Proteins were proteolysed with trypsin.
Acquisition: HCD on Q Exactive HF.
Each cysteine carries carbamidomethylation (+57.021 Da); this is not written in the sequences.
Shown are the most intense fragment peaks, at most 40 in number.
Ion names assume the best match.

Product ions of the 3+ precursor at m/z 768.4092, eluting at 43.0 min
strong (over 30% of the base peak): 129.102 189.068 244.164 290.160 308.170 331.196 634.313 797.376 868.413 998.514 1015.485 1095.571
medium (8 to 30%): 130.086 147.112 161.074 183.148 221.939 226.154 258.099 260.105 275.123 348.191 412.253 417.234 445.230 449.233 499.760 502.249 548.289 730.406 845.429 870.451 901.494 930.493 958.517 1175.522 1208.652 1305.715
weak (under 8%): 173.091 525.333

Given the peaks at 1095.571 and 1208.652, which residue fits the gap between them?
Observed 113.081, residue mass 113.084, matched to leucine or isoleucine (L/I).

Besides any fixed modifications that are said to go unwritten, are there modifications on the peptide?
No modifications to list.

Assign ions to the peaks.
y1-H2O 129.102
y1-NH3 130.086
y1 147.112
y2-H2O 226.154
y2 244.164
int HH 275.123
b3-H2O 290.160
b3 308.170
y3 331.196
a4 417.234
b4 445.230
b10 2+ 499.760
b5 502.249
b11 2+ 548.289
y7 730.406
y8 845.429
b9 870.451
y17 2+ 901.494
y9 958.517
b10 998.514
b11 1095.571
b12 1208.652
y12 1305.715

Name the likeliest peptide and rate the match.
GIHHGPTVAQPIHLDSAQLSPK [99%]

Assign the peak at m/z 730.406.
m/z 730.406 is due to y7, that is, the last 7 residues (SAQLSPK), charge 1+.